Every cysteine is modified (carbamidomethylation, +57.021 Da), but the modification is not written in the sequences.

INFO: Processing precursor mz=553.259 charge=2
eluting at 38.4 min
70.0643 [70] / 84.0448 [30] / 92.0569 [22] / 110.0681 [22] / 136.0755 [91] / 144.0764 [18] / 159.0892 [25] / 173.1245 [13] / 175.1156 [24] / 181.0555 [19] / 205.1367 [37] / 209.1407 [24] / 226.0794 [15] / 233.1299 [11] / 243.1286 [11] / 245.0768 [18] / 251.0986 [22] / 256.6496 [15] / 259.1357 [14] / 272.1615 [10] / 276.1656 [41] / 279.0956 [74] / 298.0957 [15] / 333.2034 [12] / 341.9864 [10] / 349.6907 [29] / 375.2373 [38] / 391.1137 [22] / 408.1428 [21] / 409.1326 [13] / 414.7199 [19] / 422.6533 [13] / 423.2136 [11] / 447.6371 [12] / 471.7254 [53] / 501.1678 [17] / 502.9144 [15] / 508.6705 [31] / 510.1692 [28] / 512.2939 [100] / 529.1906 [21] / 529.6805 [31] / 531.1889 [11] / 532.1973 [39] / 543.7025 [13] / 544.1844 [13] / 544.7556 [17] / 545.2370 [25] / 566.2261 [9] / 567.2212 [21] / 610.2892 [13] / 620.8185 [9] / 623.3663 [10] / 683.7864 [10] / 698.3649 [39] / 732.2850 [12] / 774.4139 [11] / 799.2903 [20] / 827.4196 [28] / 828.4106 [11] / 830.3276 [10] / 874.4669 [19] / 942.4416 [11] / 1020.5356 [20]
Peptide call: YDEWHVTR, 0.99
Modified residues: none; Calculated monoisotopic mass: 1104.4989 Da; Intensity explained: 45%; Bond coverage: 7 of 7; Protein: succinate dehydrogenase (sdhA, I3R8D5); Measured neutral mass: 1104.503 Da
Identified fragments:
y4: 512.29
immonium Y: 136.08
b2: 279.10
y7++: 471.73
y2: 276.17
y5: 698.36
y3: 375.24
immonium E-H2O: 84.04
y5++: 349.69
y6: 827.42
immonium W: 159.09
y1: 175.12
a2: 251.10
b3: 408.14
DE internal: 245.08
y4++: 256.65
y2-NH3: 259.14
y7: 942.44
WHV internal: 423.21

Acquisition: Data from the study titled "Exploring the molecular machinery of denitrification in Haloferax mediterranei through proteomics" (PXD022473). organism=Haloferax mediterranei ATCC 33500. Sample details: strain: R-4 (ATCC 33500); material: membrane fraction (detergent micelles); genotype: wild type; treatment: anaerobic with 50 mM nitrate (denitrifying); time: 6 days anaerobic incubation; medium: 20% salt water with 0.5% yeast extract; extract: Triton X-100 solubilised membrane proteins; method: reversed-phase peptide LC, positive ESI QTOF, Auto MS/MS. Digestion enzyme: trypsin. The fragments were produced by CID.